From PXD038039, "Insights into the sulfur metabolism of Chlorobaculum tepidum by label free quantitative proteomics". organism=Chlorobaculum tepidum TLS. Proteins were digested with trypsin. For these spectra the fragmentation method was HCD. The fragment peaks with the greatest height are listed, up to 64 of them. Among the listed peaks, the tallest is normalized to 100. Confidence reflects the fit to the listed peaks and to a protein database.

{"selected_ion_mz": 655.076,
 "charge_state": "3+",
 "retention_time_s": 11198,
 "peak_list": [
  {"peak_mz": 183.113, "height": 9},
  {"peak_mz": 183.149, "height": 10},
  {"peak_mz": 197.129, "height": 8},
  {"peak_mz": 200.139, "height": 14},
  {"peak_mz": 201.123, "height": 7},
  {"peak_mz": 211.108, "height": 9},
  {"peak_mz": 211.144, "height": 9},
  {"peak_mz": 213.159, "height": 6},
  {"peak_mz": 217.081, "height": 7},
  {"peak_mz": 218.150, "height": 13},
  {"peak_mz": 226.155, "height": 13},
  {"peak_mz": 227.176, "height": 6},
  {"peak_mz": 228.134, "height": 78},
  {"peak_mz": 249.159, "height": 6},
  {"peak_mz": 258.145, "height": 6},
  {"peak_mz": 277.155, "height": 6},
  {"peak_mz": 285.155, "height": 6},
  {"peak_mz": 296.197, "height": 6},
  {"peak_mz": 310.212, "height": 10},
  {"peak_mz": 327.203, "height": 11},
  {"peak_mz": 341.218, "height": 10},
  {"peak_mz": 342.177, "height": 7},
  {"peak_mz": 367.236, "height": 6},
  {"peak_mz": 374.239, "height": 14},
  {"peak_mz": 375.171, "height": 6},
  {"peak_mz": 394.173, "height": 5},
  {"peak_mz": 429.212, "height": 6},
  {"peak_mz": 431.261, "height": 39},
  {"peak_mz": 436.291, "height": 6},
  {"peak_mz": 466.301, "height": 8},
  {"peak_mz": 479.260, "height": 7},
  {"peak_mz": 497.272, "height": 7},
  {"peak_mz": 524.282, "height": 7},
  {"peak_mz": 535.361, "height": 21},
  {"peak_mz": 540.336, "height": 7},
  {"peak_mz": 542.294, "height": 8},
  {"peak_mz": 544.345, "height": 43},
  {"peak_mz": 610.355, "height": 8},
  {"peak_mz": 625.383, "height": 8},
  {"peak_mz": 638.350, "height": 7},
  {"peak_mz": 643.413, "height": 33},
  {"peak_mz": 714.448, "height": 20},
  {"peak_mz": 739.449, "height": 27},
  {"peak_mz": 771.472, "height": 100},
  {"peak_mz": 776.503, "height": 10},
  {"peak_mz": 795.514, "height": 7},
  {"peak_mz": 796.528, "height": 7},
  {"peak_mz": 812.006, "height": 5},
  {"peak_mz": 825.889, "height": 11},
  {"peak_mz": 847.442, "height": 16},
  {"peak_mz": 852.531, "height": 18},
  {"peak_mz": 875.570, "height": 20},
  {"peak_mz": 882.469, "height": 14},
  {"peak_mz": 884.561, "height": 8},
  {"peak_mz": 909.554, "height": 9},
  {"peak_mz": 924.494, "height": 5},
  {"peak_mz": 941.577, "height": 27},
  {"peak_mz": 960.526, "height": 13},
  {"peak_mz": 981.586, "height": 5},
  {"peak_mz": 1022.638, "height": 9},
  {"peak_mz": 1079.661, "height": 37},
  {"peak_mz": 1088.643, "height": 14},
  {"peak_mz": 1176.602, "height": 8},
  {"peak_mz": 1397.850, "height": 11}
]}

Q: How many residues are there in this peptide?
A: Number of residues: 20.

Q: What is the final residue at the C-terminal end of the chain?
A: K = lysine.

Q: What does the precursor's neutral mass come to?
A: Using (m/z − 1.00728) × 3, the mass is 1962.206 Da.

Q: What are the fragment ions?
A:
| m/z | ion |
|---|---|
| 771.472 | y9 |
| 228.134 | b2 |
| 544.345 | y6 |
| 431.261 | y5 |
| 1079.661 | b10 |
| 643.413 | y7 |
| 941.577 | y11 |
| 535.361 | int(PKPLV) |
| 714.448 | y8 |
| 875.570 | b8 |
| 374.239 | y4 |
| 1088.643 | y12 |
| 200.139 | a2 |
| 226.155 | int(PK) |
| 218.150 | y2 |
| 327.203 | int(VLGG) |
| 1397.850 | y15 |
| 310.212 | int(PLV) |
| 776.503 | b7 |
| 183.149 | int(LP-CO) |
| 341.218 | b3 |
| 1022.638 | b9 |
| 211.108 | b2-NH3 |
| 211.144 | int(LP) |
| 884.561 | y10 |
| 625.383 | b12++ |
| 201.123 | y2-NH3 |
| 540.336 | b10++ |
| 285.155 | int(GGVA) |
| 213.159 | int(LV) |
| 436.291 | int(LPKP) |
| 812.006 | y17++ |

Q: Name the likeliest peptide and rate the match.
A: LNLPKPLVFGLGAVLGGVAK
Conf.: very strong
Likely co-fragmented peptide: INM(ox)LEAVSELDETLLEK [z=3] - b3 375.171, y7 847.442, y8 960.526, y10 1176.602